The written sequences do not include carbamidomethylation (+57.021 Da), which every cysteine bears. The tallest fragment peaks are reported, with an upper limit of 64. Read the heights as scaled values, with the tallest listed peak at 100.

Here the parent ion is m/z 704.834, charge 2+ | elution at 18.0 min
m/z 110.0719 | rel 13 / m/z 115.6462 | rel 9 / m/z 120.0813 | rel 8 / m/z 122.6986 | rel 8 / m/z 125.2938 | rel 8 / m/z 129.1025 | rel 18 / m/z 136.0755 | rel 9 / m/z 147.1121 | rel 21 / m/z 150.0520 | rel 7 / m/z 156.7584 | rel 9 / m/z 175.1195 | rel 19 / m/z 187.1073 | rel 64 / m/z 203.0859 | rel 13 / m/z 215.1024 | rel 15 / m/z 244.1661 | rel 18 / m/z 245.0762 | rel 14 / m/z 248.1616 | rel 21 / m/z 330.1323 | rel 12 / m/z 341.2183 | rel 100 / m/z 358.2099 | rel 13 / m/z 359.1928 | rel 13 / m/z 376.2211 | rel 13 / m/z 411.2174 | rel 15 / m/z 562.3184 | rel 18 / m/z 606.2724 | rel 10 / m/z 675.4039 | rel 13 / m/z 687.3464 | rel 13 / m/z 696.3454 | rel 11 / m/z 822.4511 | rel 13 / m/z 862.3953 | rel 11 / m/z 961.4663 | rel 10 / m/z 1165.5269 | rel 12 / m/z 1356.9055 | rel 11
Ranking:
- DVDEQM(ox)LSVQTK: 99%
Mods: oxidation on M6; Elemental formula: C57H97N15O24S; Calculated mass: 1407.6552 Da; Share of listed intensity explained: 42%; Backbone bonds with an ion: 8 of 11; Species: Anncaliia algerae; Neutral mass: 1407.653 Da; Residues whose order the peaks leave open: D1-V2, E4-Q5, S8-V9
Peak labels:
m/z 110.0719 | rel 13 | ann ? / m/z 115.6462 | rel 9 | ann ? / m/z 120.0813 | rel 8 | ann ? / m/z 122.6986 | rel 8 | ann ? / m/z 125.2938 | rel 8 | ann ? / m/z 129.1025 | rel 18 | ann y1-H2O / m/z 136.0755 | rel 9 | ann ? / m/z 147.1121 | rel 21 | ann y1 / m/z 150.0520 | rel 7 | ann ? / m/z 156.7584 | rel 9 | ann ? / m/z 175.1195 | rel 19 | ann ? / m/z 187.1073 | rel 64 | ann a2 / m/z 203.0859 | rel 13 | ann ? / m/z 215.1024 | rel 15 | ann b2 / m/z 244.1661 | rel 18 | ann ? / m/z 245.0762 | rel 14 | ann ? / m/z 248.1616 | rel 21 | ann y2 / m/z 330.1323 | rel 12 | ann b3 / m/z 341.2183 | rel 100 | ann ? / m/z 358.2099 | rel 13 | ann y3-H2O / m/z 359.1928 | rel 13 | ann y3-NH3 / m/z 376.2211 | rel 13 | ann y3 / m/z 411.2174 | rel 15 | ann ? / m/z 562.3184 | rel 18 | ann y5 / m/z 606.2724 | rel 10 | ann ? / m/z 675.4039 | rel 13 | ann y6 / m/z 687.3464 | rel 13 | ann ? / m/z 696.3454 | rel 11 | ann ? / m/z 822.4511 | rel 13 | ann y7 / m/z 862.3953 | rel 11 | ann ? / m/z 961.4663 | rel 10 | ann ? / m/z 1165.5269 | rel 12 | ann ? / m/z 1356.9055 | rel 11 | ann ?

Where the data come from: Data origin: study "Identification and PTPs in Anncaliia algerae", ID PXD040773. Organism of origin: Anncaliia algerae. Sample conditions: material: purified polar tubes from germinated spores; extract: 2.5% SDS extract. Digest: trypsin. Run on Q Exactive HF, fragmented with HCD.